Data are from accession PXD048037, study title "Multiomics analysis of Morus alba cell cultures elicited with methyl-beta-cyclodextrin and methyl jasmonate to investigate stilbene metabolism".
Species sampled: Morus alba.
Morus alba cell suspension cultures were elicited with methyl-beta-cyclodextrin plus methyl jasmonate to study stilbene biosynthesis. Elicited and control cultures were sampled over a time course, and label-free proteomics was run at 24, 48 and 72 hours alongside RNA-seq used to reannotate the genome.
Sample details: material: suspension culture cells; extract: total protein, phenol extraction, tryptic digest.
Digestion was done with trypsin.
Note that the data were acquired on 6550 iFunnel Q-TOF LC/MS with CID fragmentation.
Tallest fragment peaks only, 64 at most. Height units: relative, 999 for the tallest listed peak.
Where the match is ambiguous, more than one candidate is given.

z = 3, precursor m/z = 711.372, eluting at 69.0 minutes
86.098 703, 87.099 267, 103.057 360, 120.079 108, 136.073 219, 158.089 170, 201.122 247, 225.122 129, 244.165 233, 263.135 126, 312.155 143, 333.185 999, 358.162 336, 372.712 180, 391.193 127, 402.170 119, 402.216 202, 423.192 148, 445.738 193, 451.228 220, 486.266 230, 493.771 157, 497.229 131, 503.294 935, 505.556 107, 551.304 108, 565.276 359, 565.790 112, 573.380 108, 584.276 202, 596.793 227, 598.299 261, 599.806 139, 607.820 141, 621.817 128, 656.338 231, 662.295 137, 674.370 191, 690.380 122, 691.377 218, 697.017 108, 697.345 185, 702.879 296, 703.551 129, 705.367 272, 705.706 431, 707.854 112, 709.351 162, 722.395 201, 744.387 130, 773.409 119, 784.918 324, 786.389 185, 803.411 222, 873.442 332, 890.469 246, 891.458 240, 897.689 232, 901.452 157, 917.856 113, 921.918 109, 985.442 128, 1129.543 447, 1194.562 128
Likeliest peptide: YTHSLGLELDLSEK(+43.01)GLGTR
Estimated confidence: 40%
Could also be: anything else, probability 60%
Fragment assignments: y3+ at 333.185, y5+ at 503.294, y7++ at 402.216, y8+ at 890.469, y8++ at 445.738, b3+ at 402.170, b8+ at 901.452, b8++ at 451.228, b10+ at 1129.543, b10++ at 565.276, b11++ at 621.817, y1-NH3+ at 158.089, y5-NH3+ at 486.266, y8-NH3+ at 873.442, y9-NH3++ at 493.771, y11-NH3++ at 607.820, b5-H2O+ at 584.276, b12-H2O++ at 656.338, b16-H2O++ at 891.458, p-H2O+++ at 705.367, p-NH3+++ at 705.706, int. SL at 201.122, imm L/I at 86.098, imm Y at 136.073